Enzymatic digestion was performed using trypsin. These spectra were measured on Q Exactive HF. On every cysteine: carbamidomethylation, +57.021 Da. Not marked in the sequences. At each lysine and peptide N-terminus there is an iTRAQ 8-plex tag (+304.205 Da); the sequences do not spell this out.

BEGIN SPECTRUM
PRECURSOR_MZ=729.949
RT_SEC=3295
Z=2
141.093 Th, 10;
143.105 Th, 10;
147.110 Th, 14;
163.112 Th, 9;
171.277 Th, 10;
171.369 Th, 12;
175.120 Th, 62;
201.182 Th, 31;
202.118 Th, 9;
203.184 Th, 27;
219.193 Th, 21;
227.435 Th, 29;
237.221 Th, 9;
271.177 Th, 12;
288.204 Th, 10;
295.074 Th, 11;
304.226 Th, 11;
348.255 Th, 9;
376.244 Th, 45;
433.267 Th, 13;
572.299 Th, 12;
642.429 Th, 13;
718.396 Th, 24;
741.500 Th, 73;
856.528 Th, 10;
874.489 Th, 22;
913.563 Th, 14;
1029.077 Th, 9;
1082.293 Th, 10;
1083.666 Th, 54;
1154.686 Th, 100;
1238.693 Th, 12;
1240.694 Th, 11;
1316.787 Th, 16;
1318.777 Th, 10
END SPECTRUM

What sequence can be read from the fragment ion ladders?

The precursor has m/z 729.949 and charge 2+, which gives a neutral mass of 1457.883 Da.

Take water plus a proton (19.018) as the start and read the y series from the C-terminus:
y1 175.120: +156.102 = R
y2 288.204: +113.084 = L/I
y? 642.429: +354.225 = a gap that this step does not resolve
y? 741.500: +99.071 = V
y? 856.528: +115.028 = D
y? 913.563: +57.035 = G
y? 1083.666: +170.103 = possibly A + V, or G + L/I
MH+ minus the last y ion: 375.22 = A with the terminal +304.21

b ladder as read from the N-terminus, with a proton (1.007) as the base:
b1 376.244: +375.237 = A with the terminal +304.21
b2 433.267: +57.023 = G
b? 718.396: +285.129 = possibly E + R, or V + W
b? 874.489: +156.093 = possibly R, or G + V

Joining the ladders at b 433.267 and y 913.563: 113.07 = L/I
Joining the ladders at b 874.489 and y 642.429: 57.02 = G
Joining the ladders at b 874.489 and y 288.204: 297.20 = a gap that this step does not resolve

Result: AGLGDVG[gap 297.20]LR, incomplete where a mass is shown. L = Leu or Ile.

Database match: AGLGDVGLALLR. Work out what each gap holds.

Gap 297.20 -> LAL (297.205)
Calculated mass 1457.887 Da; observed 1457.883 Da.

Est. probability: 99%
Peak assignments: 741.500 (y7+), 175.120 (y1+), 1083.666 (y11+), 376.244 (b1+), 718.396 (b5+), 874.489 (b7+), 913.563 (y9+), 642.429 (y6+), 433.267 (b2+), 271.177 (y2-NH3+), 856.528 (y8+), 288.204 (y2+), 348.255 (a1+)